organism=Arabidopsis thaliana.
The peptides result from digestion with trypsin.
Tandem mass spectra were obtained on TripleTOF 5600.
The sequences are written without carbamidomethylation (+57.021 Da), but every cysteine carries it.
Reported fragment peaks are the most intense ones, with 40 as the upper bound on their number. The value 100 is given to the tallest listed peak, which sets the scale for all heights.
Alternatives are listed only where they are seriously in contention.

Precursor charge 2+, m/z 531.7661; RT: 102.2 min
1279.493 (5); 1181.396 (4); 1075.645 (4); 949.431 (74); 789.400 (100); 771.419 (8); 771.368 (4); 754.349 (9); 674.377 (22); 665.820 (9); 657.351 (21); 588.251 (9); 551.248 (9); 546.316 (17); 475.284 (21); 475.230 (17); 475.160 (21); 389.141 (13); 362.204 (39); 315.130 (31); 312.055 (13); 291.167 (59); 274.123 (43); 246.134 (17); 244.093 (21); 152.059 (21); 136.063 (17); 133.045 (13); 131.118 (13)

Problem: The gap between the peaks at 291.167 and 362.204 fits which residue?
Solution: The residue matching the gap of 71.037 is alanine (A), residue mass 71.037.

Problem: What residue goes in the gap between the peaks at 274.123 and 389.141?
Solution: Difference 115.018, in line with aspartate (D) (residue mass 115.027).

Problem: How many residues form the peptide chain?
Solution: A total of 10 residues.

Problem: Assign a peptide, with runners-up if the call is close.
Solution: LCDQALASGK (prob. 99%)

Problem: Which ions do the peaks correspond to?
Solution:
int. DQ: 244.093
b2: 274.123
y3: 291.167
int. DQA: 315.130
y4: 362.204
b3: 389.141
int. CDQA: 475.160
y9++: 475.230
y5: 475.284
y6: 546.316
b5: 588.251
y7-NH3: 657.351
y7: 674.377
b7-H2O: 754.349
y8: 789.400
y9: 949.431

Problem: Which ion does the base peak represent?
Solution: The peak at m/z 789.400 belongs to y8, i.e. the last 8 residues (DQALASGK), charge 1+.